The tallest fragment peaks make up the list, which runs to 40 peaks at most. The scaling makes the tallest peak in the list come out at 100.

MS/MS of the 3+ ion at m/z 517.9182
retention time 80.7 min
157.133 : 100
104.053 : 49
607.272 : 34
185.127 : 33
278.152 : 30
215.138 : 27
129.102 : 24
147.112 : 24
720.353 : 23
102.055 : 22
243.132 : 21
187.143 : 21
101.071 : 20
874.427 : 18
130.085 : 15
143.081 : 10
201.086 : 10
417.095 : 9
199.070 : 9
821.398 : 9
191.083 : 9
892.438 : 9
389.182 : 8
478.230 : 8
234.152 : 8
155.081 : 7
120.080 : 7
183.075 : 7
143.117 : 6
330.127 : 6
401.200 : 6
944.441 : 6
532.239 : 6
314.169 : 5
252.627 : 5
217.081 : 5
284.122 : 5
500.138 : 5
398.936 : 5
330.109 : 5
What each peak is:
  147.112 y1 +K
  278.152 y2 +M
  478.230 y4 +AE
  607.272 y5 +E
  720.353 y6 +L
  821.398 y7 +T
  892.438 y8 +A
  185.127 b2 +AL
  314.169 b3 +E
  401.200 b4 +S
  532.239 b5 +M
  129.102 y1-H2O
  130.085 y1-NH3
  389.182 y3-H2O
  874.427 y8-H2O
  157.133 a2
  183.075 int EA-H2O
  187.143 int TL-CO
  199.070 int ES-H2O
  201.086 int EA
  215.138 int TL
  217.081 int ES
  243.132 int LE
  330.127 int EAE
  101.071 immonium Q
  102.055 immonium E
  104.053 immonium M
Putative peptide: ALESMQATLEAEMK
Match confidence: very strong
Other possibilities: none in contention
Modified residues: none; Molecular formula: C64H110N16O24S2; Intensity explained: 86%; Bonds covered: 11 of 13; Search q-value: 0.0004; Source protein: BMA-MYO-3 (Bma-myo-3, A0A1P6BIP7); Position in protein: 1607-1620; Observed mass: 1550.733 Da

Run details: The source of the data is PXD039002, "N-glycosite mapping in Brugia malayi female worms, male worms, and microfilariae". Sampled organism(s): Brugia malayi. Protease for the digest: trypsin. The peptide ions were fragmented by HCD; the mass spectrometer was Q Exactive.